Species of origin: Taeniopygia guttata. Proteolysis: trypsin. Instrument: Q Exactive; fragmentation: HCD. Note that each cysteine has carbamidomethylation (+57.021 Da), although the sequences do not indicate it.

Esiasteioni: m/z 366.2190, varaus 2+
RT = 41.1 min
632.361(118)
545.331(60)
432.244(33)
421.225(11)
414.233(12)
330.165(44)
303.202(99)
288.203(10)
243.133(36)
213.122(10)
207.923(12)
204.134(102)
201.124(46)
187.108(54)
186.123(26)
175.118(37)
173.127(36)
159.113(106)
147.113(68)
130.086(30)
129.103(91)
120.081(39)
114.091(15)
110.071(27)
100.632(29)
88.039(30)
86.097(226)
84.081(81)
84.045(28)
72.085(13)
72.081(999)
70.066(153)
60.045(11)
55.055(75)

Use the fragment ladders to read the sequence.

In neutral form, the 2+ precursor at m/z 366.2190 has a mass of 730.423 Da.

Beginning at water plus a proton (19.018), read the y ions from the C-terminus:
y1 147.113: +128.095 = K
y2 204.134: +57.021 = G
y3 303.202: +99.068 = V
y4 432.244: +129.042 = E
y5 545.331: +113.087 = L/I
y6 632.361: +87.030 = S
Remainder from the last y ion to MH+: 99.07 = V

The peptide assignment is VSLEVGK, for which the calculated mass is 730.423 Da. These steps cannot tell L from I.

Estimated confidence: secure
Ions assigned: immonium S at 60.045, immonium V at 72.081, immonium E-H2O at 84.045, immonium K-NH3 at 84.081, immonium L/I at 86.097, y1-H2O at 129.103, y1-NH3 at 130.086, y1 at 147.113, a2 at 159.113, int. SL-CO at 173.127, y2-H2O at 186.123, b2 at 187.108, int. SL at 201.124, y2 at 204.134, int. LE at 243.133, y3 at 303.202, int. SLE at 330.165, y4-H2O at 414.233, y4 at 432.244, y5 at 545.331, y6 at 632.361